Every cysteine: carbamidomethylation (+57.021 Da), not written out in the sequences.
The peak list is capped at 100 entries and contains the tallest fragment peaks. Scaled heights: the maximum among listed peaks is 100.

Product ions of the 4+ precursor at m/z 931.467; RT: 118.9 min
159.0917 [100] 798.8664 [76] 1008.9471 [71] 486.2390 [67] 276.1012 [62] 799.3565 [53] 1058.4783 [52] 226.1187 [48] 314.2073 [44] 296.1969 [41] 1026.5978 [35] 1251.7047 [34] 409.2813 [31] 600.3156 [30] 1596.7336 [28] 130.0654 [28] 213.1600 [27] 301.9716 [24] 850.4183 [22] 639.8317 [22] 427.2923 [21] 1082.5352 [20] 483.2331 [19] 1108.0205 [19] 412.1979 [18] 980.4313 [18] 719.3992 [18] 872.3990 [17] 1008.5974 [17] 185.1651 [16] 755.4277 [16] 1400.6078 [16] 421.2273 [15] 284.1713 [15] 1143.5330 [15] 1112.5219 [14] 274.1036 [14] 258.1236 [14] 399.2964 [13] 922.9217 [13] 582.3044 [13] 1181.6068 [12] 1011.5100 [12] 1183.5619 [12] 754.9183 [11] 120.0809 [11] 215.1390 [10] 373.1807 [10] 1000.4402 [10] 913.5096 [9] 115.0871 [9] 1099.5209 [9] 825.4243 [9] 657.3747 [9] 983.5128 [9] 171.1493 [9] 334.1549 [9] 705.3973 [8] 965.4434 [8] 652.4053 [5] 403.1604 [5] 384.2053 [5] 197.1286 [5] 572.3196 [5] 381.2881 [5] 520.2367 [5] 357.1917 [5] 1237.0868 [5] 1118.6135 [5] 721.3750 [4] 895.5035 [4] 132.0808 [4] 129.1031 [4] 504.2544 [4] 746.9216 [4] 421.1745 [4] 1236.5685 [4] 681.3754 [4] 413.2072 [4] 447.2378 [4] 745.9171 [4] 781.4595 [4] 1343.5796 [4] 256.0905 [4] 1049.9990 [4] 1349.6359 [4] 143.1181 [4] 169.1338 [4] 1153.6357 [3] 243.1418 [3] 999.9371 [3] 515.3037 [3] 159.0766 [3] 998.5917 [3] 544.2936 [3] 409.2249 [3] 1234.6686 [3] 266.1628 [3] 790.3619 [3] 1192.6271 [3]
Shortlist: {"VITLPQFGGLPQWAVVGDTFPVGCAFDESNVHHK": "50%", "VLTLPQFGGLPQWAVVGDTFPVGCAFDESNVHHK": "50%"}
I/L variants: identical fragment masses.
Observed mass: 3721.839 Da
Fragment assignments (best match):
159.0917 imm W
798.8664 y14²⁺
1008.9471 y18²⁺
1058.4783 y19²⁺
226.1187 internal PQ
314.2073 b3
296.1969 b3-H2O
1026.5978 b10
1251.7047 b12
409.2813 b4-H2O
600.3156 internal PQFGGL
1596.7336 y14
213.1600 b2
850.4183 y7
427.2923 b4
483.2331 y8²⁺
1108.0205 y20²⁺
412.1979 internal PQW
980.4313 y17²⁺
872.3990 y15²⁺
1008.5974 b10-H2O
185.1651 a2
1400.6078 y12
421.2273 y3
284.1713 y2
1143.5330 y21²⁺
1112.5219 y9
274.1036 internal GDT
258.1236 internal WA
399.2964 a4
922.9217 y16²⁺
582.3044 internal PQWAV
1183.5619 y10
120.0809 imm F
215.1390 internal IT
1000.4402 y18-NH3²⁺
913.5096 b9
1099.5209 y30³⁺
965.4434 y8
652.4053 b6
197.1286 internal PV
357.1917 internal WAV
721.3750 y6
895.5035 b9-H2O
129.1031 y1-H2O
421.1745 internal GDTF
1236.5685 y22²⁺
681.3754 internal PQWAVV
781.4595 b7-H2O
1343.5796 y11
256.0905 internal GDT-H2O
169.1338 internal PV-CO
999.9371 y18-H2O²⁺
1234.6686 b12-NH3
266.1628 y2-H2O
790.3619 y14-NH3²⁺

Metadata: Taxon: Arabidopsis thaliana. Conditions of this sample: strain: Columbia-0; genotype: wild type. Proteins were digested with trypsin. Run on Q Exactive HF, fragmented with HCD.